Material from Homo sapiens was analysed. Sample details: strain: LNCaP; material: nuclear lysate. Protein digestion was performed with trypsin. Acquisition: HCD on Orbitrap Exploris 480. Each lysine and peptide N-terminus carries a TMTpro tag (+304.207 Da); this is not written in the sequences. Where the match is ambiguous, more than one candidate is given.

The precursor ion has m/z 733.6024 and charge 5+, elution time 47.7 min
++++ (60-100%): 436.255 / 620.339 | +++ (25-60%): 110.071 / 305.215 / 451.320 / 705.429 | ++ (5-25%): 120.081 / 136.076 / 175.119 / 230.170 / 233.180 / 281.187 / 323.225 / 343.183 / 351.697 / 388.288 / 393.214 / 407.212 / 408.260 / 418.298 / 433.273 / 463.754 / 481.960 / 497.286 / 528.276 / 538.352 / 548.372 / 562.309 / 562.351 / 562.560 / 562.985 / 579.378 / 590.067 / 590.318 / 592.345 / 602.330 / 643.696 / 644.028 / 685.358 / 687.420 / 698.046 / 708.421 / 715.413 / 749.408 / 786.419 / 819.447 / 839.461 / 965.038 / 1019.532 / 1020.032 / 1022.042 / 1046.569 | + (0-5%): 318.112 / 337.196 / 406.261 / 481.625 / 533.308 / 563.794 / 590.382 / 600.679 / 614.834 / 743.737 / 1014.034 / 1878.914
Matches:
* QHDQLEAQKLEYHQVIQQMEQK (confidence 99%)
Molecular formula: C142[13C]21H262N38[15N]6O48S
Monoisotopic mass: 3662.9661 Da
Precursor error: +2.6 ppm
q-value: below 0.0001
Source protein: Nucleobindin-2 (NUCB2, P80303)
Neutral mass: 3662.976 Da
Residues whose order the peaks leave open: H2-D3, Q8-K9, I16-Q18
Peaks accounted for: [(110.071, "imm H"), (136.076, "imm Y"), (305.215, "intact tag"), (343.183, "b(3) 2+"), (407.212, "b(4) 2+"), (433.273, "b(1)"), (451.320, "y(1)"), (463.754, "b(5) 2+"), (528.276, "b(6) 2+"), (562.351, "y(2)-NH3"), (562.985, "b(9) 3+"), (563.794, "b(7) 2+"), (579.378, "y(2)"), (600.679, "b(10) 3+"), (643.696, "b(11) 3+"), (644.028, "b(11) 3+ iso1"), (685.358, "b(3)"), (698.046, "b(12) 3+"), (708.421, "y(3)"), (743.737, "b(13) 3+"), (786.419, "b(14) 3+"), (819.447, "b(15) 3+"), (839.461, "y(4)"), (965.038, "b(11) 2+"), (1046.569, "b(12) 2+")]